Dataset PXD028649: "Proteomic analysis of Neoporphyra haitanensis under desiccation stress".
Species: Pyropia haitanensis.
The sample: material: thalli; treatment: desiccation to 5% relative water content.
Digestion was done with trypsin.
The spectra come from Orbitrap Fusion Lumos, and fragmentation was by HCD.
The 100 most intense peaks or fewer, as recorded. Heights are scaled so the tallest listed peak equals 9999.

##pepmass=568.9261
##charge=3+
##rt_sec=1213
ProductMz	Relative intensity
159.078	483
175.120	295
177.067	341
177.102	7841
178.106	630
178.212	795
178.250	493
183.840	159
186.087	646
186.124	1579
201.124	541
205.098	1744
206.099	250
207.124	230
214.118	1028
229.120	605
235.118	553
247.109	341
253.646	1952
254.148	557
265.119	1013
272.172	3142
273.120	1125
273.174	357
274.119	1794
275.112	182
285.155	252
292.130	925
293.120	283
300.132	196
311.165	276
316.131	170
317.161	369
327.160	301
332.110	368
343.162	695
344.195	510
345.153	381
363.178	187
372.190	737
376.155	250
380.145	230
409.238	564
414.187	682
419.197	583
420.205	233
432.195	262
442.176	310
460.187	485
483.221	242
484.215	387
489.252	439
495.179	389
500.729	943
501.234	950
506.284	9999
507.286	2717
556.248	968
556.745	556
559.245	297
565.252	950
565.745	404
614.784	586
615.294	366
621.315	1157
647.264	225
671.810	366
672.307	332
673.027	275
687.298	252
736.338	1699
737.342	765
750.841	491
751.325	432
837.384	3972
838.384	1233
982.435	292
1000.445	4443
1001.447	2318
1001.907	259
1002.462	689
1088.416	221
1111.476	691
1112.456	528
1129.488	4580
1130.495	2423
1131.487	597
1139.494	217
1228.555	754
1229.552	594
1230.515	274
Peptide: GFSANVEYTDDPHPR
How sure: 0.99
Modifications: none | Chemical formula: C74H105N21O26 | Calculated mass: 1703.7540 Da | Error: +1.5 ppm | Intensity explained: 87% | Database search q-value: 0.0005 | Neutral mass: 1703.756 Da | Order not shown by the fragments: G1-F2
Assigned peaks: 159.078 is int SA; 175.120 is y1; 177.102 is a2; 178.106 is a2 iso1; 186.087 is int AN; 186.124 is int NV-CO; 201.124 is int VE-CO; 205.098 is b2; 206.099 is b2 iso1; 207.124 is int PH-CO; 214.118 is int NV; 229.120 is int VE; 235.118 is int PH; 247.109 is int YT-H2O; 253.646 is y4 2+; 254.148 is y4 2+ iso1; 265.119 is int YT; 272.172 is y2; 273.120 is int SAN; 273.174 is y2 iso1; 274.119 is b3-H2O; 285.155 is int ANV; 292.130 is b3; 332.110 is int TDD; 343.162 is int NVE; 345.153 is b4-H2O; 372.190 is int SANV; 380.145 is int YTD; 409.238 is y3; 419.197 is y7 2+; 460.187 is b5-NH3; 489.252 is y4-NH3; 500.729 is y8 2+; 501.234 is y8 2+ iso1; 506.284 is y4; 507.286 is y4 iso1; 556.248 is y9-H2O 2+; 556.745 is y9-H2O 2+ iso1; 559.245 is b6-NH3; 565.252 is y9 2+; 614.784 is y10 2+; 621.315 is y5; 671.810 is y11 2+; 672.307 is y11 2+ iso1; 736.338 is y6; 737.342 is y6 iso1; 750.841 is y13 2+; 837.384 is y7; 838.384 is y7 iso1; 982.435 is y8-H2O; 1000.445 is y8; 1001.447 is y8 iso1; 1111.476 is y9-H2O; 1112.456 is y9-NH3; 1129.488 is y9; 1130.495 is y9 iso1; 1228.555 is y10; 1229.552 is y10 iso1